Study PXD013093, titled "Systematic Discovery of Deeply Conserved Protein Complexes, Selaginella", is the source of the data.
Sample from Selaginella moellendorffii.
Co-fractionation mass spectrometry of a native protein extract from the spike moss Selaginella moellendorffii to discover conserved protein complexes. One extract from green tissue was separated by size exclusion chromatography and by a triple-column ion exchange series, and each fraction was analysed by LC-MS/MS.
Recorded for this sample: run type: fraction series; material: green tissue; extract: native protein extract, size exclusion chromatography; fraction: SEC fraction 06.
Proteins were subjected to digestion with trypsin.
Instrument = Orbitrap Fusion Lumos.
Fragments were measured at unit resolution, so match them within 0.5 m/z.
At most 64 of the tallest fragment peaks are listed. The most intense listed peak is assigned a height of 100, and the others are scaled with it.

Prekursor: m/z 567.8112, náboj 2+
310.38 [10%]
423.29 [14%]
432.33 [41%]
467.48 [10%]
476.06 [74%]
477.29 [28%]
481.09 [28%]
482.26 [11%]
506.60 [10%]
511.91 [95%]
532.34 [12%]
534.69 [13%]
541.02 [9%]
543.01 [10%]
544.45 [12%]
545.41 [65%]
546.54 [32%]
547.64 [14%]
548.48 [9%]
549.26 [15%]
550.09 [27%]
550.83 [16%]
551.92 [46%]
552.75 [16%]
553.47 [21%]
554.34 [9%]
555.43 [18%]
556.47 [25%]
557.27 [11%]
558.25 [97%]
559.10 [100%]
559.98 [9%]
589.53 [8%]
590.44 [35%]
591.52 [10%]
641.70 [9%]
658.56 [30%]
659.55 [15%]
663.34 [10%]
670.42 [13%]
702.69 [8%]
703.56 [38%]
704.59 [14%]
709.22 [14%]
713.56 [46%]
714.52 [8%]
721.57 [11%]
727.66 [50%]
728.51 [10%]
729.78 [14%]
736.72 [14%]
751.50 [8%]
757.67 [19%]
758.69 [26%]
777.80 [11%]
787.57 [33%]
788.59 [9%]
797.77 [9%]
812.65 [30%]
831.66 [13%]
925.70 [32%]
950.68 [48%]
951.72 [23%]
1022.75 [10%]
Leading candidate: ALYEIIQER (very high)
Mods: none
Calculated mass: 1133.6081 Da
Precursor mass error: -0.2 ppm
Peak labels: 432.33 y3 +QER | 545.41 y4 +I | 658.56 y5 +I | 787.57 y6 +E | 950.68 y7 +Y | 476.06 y7^2 | 590.44 b5 | 703.56 b6 +I | 831.66 b7 +Q | 559.10 p-18^2 | 591.52 b5 iso1 | 659.55 y5 iso1 | 704.59 b6 iso1 | 788.59 y6 iso1 | 951.72 y7 iso1